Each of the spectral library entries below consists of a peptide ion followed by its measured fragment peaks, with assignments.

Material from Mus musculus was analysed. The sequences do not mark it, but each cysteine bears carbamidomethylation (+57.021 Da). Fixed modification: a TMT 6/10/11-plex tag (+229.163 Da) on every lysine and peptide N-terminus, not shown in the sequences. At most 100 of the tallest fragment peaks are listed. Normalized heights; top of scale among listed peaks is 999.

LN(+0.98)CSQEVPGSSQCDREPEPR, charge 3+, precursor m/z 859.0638
110.07[76], 112.09[56] (imm. R-NH3), 115.09[35], 116.07[29], 133.04[40] (imm. C(cam)),
136.08[49], 138.06[54], 140.08[44], 144.07[37], 155.08[62] (internal PG),
157.11[22] (y1-H2O), 158.09[65] (y1-NH3), 167.08[28], 169.10[22], 169.13[63] (internal VP-CO),
173.15[32], 175.12[335] (y1), 186.08[34], 186.15[21], 188.16[34],
197.13[32] (internal VP), 198.09[22] (internal SQ-H2O), 199.07[23], 199.11[36] (internal EP-CO), 204.09[39],
212.14[50], 216.10[55] (internal SQ), 226.12[24], 227.10[42] (internal EP), 230.17[460] (intact tag),
240.10[36] (internal QE-H2O), 241.08[47], 242.11[34] (internal PGS), 248.07[22] (internal CS), 248.18[41],
254.16[57] (y2-H2O), 255.15[197] (y2-NH3), 258.11[50] (internal QE), 269.13[25], 272.17[999] (y2),
276.07[50] (internal N(+0.98)C), 298.67[49], 311.14[22], 315.26[87] (a1), 323.14[25],
328.11[31], 341.15[38], 343.25[111] (b1), 345.14[34] (internal SQE), 358.23[22],
376.13[26] (internal CSQ), 376.28[64], 386.30[22], 392.21[62] (y6²⁺), 438.20[22],
457.21[26] (internal PGSSQ), 458.28[256] (b2), 475.31[25], 484.25[57], 498.27[254] (y4),
512.25[61] (internal REPE), 527.30[47], 590.32[68] (a3), 609.30[29] (y5-H2O), 614.34[25],
618.31[142] (b3), 620.20[28], 627.31[60] (y5), 677.35[64] (a4), 687.34[44] (b4-H2O),
705.35[123] (b4), 722.37[51], 732.26[40], 757.84[30] (y13²⁺), 766.39[63] (y6-NH3),
783.41[66] (y6), 805.41[96] (a5), 814.44[23], 815.40[32] (b5-H2O), 833.40[216] (b5),
871.34[25], 888.37[36], 934.45[137] (a6), 961.44[28], 962.45[376] (b6),
989.41[40], 1025.46[22], 1033.52[45] (a7), 1041.45[23] (y8-NH3), 1059.46[22] (y18²⁺),
1061.52[105] (b7), 1139.01[25], 1210.03[25], 1215.51[80], 1243.50[76],
1343.58[25] (y11-NH3), 1358.58[46], 1454.63[62], 1480.62[27], 1497.64[102] (y13-NH3)
Posterior probability: 0.99

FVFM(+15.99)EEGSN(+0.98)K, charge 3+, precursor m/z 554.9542
110.07[831], 116.07[724], 120.08[447] (imm. F), 133.04[114], 136.08[776],
159.11[467], 166.06[67], 167.08[70], 171.11[59], 171.15[79],
185.09[70], 185.17[132], 187.11[490], 202.09[60], 213.09[74],
215.14[71], 224.10[67], 225.16[79], 226.12[59], 230.17[999] (intact tag),
235.12[63], 237.14[78], 241.08[88], 246.12[171], 247.11[200],
248.18[182], 249.16[95], 262.14[78], 264.13[92], 266.15[101],
272.20[62], 273.19[72], 274.12[132], 284.16[101], 286.18[274],
290.21[206], 295.18[64], 300.12[59], 308.22[311], 323.17[155],
325.25[148], 329.24[59], 337.25[164], 343.25[76], 349.24[74] (a1),
362.22[91], 366.28[641], 376.28[682] (y1), 377.24[357] (b1), 381.19[75],
383.23[85], 404.23[79], 409.18[71], 418.23[64], 418.73[78],
422.24[182], 437.18[86], 440.25[79], 442.32[59], 448.31[134] (a2),
454.27[77], 458.26[79], 465.38[118], 472.34[243], 473.33[508],
476.31[674] (b2), 484.27[77], 491.30[212] (y2), 493.28[118], 504.33[94],
511.29[89], 521.31[82], 529.85[62], 539.32[101], 573.37[163],
578.34[130] (y3), 592.35[127], 595.38[106] (a3), 608.32[86], 610.36[121],
617.35[59] (y4-H2O), 621.40[60], 621.90[800], 623.38[775] (b3), 635.36[509] (y4),
706.41[108] (b4-CH4SO), 707.41[150], 715.38[141], 721.41[79], 722.32[180],
725.42[72], 746.39[82] (y5-H2O), 747.39[113], 764.40[64] (y5), 770.41[104] (b4),
770.46[165], 835.46[75] (b5-CH4SO), 1084.66[97], 1085.66[127], 1087.67[81]
Posterior probability: 0.99

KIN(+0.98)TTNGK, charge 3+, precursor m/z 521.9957
110.07[144], 120.08[39], 136.08[40], 149.05[162], 150.04[49],
151.04[55], 167.06[341], 168.06[100], 169.05[115], 173.15[77],
175.12[54], 176.16[49], 186.15[49], 188.16[44], 199.11[37],
223.06[42], 225.04[45], 227.10[38], 230.17[919] (intact tag), 239.10[51],
241.09[43], 247.20[50], 248.18[97], 249.10[38], 280.22[196],
281.05[39], 282.05[51], 283.05[55], 294.22[171] (b1²⁺), 299.06[395],
300.06[515], 301.06[571], 330.27[44], 336.76[158], 344.98[79],
345.98[126], 346.97[180], 350.76[51] (b2²⁺), 360.03[59], 361.03[67],
362.03[97], 372.28[78], 376.28[238] (y1), 400.99[87], 408.27[999] (b3²⁺),
417.04[37], 418.04[100], 419.00[444], 429.30[40], 430.31[52],
432.31[64], 433.30[242] (y2), 444.80[76], 458.80[98] (b4²⁺), 489.06[51],
495.33[101], 501.32[34], 507.32[64], 509.32[48] (b5²⁺), 515.99[67] (precursor-H2O³⁺),
516.32[103] (precursor-NH3³⁺), 517.84[42], 530.31[66] (y3-NH3), 544.33[64], 547.34[225] (y3),
552.35[35], 566.34[71] (b6²⁺), 587.43[106] (b1), 603.86[70], 605.29[36],
610.38[47], 648.39[155] (y4), 657.42[76], 658.42[98], 660.42[109],
661.42[117], 667.91[104], 682.92[36], 694.92[89], 695.42[110],
696.42[131], 703.43[342], 703.93[557], 704.93[610], 705.43[653],
749.44[434] (y5), 815.54[159] (b3), 864.47[163] (y6), 977.55[153] (y7), 1131.68[53] (b6),
1230.69[39], 1231.70[40], 1232.70[47], 1236.71[40], 1237.72[52],
1247.72[131], 1249.72[168], 1251.72[93], 1253.74[158], 1255.73[162]
Posterior probability: 0.99

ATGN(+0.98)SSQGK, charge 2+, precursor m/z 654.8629
159.08[11], 173.15[130], 175.12[11], 175.16[20], 176.16[22],
186.15[44], 188.16[15], 227.07[20], 229.17[12], 230.17[482] (intact tag),
232.14[54], 248.18[242], 273.21[44] (a1), 285.21[26], 301.21[40] (b1),
331.22[644], 345.20[32], 376.28[42] (y1), 397.24[11], 402.26[18] (b2),
425.24[16], 433.30[47] (y2), 443.25[379], 473.33[76], 501.14[16],
529.28[74], 539.27[29], 557.28[999] (b4-NH3), 561.36[18] (y3), 574.31[79] (b4),
575.29[960], 609.25[33], 637.25[607], 645.86[10] (precursor-H2O²⁺), 648.31[35],
648.39[20] (y4), 661.34[14] (b5), 720.38[12] (a6), 735.34[18], 735.42[62] (y5),
748.37[16] (b6), 794.37[13], 822.37[16], 876.43[16] (b7), 907.47[23] (y7),
933.45[10] (b8), 951.46[14], 1008.52[30] (y8), 1079.56[19], 1135.59[12],
1136.58[16], 1150.59[24], 1151.59[41], 1153.60[85], 1154.60[86]
Posterior probability: 0.99